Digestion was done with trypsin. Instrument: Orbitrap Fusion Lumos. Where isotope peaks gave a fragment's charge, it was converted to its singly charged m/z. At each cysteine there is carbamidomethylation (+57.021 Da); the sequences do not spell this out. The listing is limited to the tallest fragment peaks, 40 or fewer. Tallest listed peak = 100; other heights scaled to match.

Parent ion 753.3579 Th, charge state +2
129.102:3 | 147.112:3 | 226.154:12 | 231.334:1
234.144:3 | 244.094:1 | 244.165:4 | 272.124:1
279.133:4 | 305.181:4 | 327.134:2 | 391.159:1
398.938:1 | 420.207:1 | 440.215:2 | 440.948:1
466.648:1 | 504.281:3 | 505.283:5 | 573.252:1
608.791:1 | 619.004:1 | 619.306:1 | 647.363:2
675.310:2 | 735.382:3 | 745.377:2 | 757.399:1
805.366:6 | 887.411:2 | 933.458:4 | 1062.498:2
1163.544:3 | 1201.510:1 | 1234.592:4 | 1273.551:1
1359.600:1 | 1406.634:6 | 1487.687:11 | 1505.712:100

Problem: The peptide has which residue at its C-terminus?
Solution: K, lysine.

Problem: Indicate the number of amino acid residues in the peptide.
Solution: Length: 15 residues.

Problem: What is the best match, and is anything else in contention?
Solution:
#1 VGDATEKGEAQDASK	very high, 99%

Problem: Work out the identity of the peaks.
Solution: 129.102 a2 | 147.112 y1 | 234.144 y2 | 272.124 b3 | 305.181 y3 | 420.207 y4 | 573.252 b6 | 608.791 y12-18^2 | 619.306 y6 | 675.310 y13^2 | 805.366 y8 | 887.411 b9 | 933.458 y9 | 1062.498 y10 | 1163.544 y11 | 1201.510 b12 | 1234.592 y12 | 1359.600 b14 | 1406.634 y14 | 1505.712 p

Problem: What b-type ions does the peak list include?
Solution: b3, b6, b9, b12 and b14.

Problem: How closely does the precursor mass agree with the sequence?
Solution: m/z (calc) = 753.3575; error = +0.5 ppm.